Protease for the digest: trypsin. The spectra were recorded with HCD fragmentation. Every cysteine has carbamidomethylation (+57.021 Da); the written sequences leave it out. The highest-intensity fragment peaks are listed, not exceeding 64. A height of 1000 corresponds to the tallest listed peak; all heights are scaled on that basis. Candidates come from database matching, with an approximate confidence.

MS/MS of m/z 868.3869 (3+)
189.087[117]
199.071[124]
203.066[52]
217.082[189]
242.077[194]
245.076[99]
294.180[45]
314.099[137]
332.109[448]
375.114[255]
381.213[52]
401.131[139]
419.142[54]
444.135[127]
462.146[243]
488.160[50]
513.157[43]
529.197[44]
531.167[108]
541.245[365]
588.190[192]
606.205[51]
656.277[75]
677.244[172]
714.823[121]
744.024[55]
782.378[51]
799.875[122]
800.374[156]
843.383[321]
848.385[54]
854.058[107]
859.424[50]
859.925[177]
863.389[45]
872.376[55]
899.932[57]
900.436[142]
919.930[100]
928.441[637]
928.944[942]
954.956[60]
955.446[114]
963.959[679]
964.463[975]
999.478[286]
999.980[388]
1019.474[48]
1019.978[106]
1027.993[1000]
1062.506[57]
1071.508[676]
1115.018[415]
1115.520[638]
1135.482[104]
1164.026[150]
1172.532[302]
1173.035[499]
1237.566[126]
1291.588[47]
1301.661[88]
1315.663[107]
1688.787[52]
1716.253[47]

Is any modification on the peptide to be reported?
Yes, the following: carbamylation on the N-terminus.

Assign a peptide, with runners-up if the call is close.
{"(carb)-SEDSSGAAGLSGLHRTYSQDCSFK": "99%"}

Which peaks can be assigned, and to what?
203.066 (internal DS), 217.082 (internal ED-CO), 242.077 (b2-H2O), 245.076 (internal ED), 294.180 (y2), 314.099 (internal EDS-H2O), 332.109 (internal EDS), 375.114 (b3), 381.213 (y3), 419.142 (internal EDSS), 444.135 (b4-H2O), 462.146 (b4), 531.167 (b5-H2O), 541.245 (y4), 588.190 (b6-H2O), 606.205 (b6), 656.277 (y5), 677.244 (b7), 714.823 (y11++), 799.875 (y13++), 800.374 (y13++ 13C), 843.383 (y14++), 899.932 (y15++), 919.930 (y16-NH3++), 928.441 (y16++), 928.944 (y16++ 13C), 954.956 (y17-H2O++), 955.446 (y17-NH3++), 963.959 (y17++), 964.463 (y17++ 13C), 999.478 (y18++), 999.980 (y18++ 13C), 1019.474 (y19-NH3++), 1019.978 (y19-NH3++ 13C), 1027.993 (y19++), 1062.506 (y20-H2O++), 1071.508 (y20++), 1115.018 (y21++), 1115.520 (y21++ 13C), 1135.482 (y9), 1164.026 (y22-NH3++), 1172.532 (y22++), 1173.035 (y22++ 13C), 1291.588 (y10)

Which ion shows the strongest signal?
The signal at m/z 1027.993 corresponds to y19++, namely the last 19 residues (GAAGLSGLHRTYSQDCSFK), charge 2+.

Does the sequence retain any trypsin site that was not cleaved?
1 (after R15).